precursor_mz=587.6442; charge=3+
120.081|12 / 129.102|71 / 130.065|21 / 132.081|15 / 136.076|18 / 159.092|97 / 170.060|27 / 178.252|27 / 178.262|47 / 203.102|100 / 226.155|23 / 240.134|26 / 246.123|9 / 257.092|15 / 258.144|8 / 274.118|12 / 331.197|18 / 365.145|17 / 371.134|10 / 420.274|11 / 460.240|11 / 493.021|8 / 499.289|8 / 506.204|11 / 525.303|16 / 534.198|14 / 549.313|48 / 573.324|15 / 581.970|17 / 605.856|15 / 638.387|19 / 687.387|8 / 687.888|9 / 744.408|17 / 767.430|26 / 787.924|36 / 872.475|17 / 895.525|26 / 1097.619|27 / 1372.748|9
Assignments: immonium Y (136.076); immonium W (159.092); y(2) (203.102); PK internal (226.155); EK-H2O internal (240.134); a(2) (246.123); EK internal (258.144); b(2) (274.118); y(3) (331.197); SNY internal (365.145); b(3)-NH3 (371.134); y(4) (460.240); PKGEI internal (525.303); b(4)-NH3 (534.198); y(10)²⁺ (549.313); y(5) (573.324); precursor-NH3³⁺ (581.970); y(11)²⁺ (605.856); PKGEII internal (638.387); y(12)²⁺ (687.387); y(12)²⁺ M+1 (687.888); y(13)²⁺ (744.408); y(14)²⁺ (787.924); y(8) (872.475); y(10) (1097.619)
Peptide candidates: {"WSNYLPKGEIIEKPS": "near certain"}
Elemental formula: C82H125N19O24 | Share of listed intensity explained: 65% | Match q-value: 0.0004 | Protein match: Solute carrier family 12 member 6 (SLC12A6, Q9UHW9) | Residues: 448-462 | Organism: Homo sapiens

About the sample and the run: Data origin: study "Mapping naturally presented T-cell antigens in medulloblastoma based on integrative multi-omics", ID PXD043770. The sample comes from Homo sapiens. The sample: material: brain tumor tissue; clinical group: medulloblastoma; extract: HLA class II immunoprecipitation (Tü39 and L243). Was there a digestion step? No, the peptides were measured without protease treatment. Acquired on Orbitrap Fusion Lumos with HCD.